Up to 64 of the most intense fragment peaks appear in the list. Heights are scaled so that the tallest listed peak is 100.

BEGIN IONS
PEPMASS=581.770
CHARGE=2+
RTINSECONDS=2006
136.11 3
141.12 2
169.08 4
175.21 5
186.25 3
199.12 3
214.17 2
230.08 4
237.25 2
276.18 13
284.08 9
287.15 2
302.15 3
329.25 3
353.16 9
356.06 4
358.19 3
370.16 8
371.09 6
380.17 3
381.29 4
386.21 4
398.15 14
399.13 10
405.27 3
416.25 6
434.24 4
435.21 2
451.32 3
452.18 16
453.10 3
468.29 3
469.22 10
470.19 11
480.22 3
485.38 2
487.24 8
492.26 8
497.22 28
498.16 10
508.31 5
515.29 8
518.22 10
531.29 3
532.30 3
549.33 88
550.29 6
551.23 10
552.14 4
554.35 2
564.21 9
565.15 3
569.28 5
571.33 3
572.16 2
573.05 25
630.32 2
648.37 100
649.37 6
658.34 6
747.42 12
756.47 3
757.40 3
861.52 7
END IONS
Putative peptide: EGDNVVGSETR (99%)
Theoretical neutral mass: 1161.5262 Da
Explained intensity: 65%
Observed mass: 1161.525 Da
Residues whose order the peaks leave open: E1-D3
Annotation: 169.08 b2-H2O, 175.21 y1, 276.18 y2, 284.08 b3-H2O, 302.15 b3, 398.15 b4-H2O, 405.27 y3, 416.25 b4, 487.24 a5, 492.26 y4, 497.22 b5-H2O, 498.16 b5-H2O 13C, 515.29 b5, 531.29 y5-H2O, 549.33 y5, 550.29 y5 13C, 573.05 precursor-H2O^2, 630.32 y6-H2O, 648.37 y6, 649.37 y6 13C, 747.42 y7, 861.52 y8

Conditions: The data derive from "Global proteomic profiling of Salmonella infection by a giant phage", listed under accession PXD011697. Organism: Salmonella phage SPN3US. Conditions of this sample: material: cells; medium: M9CA medium with glucose. Proteolysis: trypsin. Spectrometer: Orbitrap Fusion Lumos. Fragment masses are of low resolution, good to about 0.5 m/z.